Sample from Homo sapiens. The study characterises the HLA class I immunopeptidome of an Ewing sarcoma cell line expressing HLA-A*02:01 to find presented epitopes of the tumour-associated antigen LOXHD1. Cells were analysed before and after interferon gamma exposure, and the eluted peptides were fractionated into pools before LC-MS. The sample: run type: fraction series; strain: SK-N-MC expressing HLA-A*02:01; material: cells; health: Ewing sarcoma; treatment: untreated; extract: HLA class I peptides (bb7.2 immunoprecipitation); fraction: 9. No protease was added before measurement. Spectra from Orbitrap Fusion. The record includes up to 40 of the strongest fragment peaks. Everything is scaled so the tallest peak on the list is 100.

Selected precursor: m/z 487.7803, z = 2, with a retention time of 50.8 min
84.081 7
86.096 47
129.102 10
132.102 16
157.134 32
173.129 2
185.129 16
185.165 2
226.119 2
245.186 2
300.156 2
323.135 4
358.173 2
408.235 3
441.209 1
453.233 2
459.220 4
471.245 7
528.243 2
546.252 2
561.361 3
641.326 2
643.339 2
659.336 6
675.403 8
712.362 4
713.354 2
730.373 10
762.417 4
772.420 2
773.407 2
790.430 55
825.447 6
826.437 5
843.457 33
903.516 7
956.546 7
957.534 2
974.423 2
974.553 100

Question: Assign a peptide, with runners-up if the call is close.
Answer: ALDNKTSLL [very strong, 99%]

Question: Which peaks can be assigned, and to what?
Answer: imm K-NH3 at 84.08, imm L/I at 86.10, y1 at 132.10, a2 at 157.13, b2 at 185.13, y2 at 245.19, b3 at 300.16, internal-DNK at 358.17, internal-DNKT at 459.22, y5 at 561.36, b6 at 643.34, y6 at 675.40, b7-H2O at 712.36, b7 at 730.37, y7-H2O at 772.42, y7-NH3 at 773.41, y7 at 790.43, b8-H2O at 825.45, b8-NH3 at 826.44, b8 at 843.46, y8 at 903.52, parent at 974.55

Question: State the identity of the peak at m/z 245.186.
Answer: The peak at m/z 245.186 is assigned to y2, which represents the last 2 residues (LL), charge 1+.

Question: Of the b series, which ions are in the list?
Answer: b2, b3, b6, b7 and b8.

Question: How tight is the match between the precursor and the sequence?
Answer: m/z calculated: 487.7795. Resulting error: +1.7 ppm.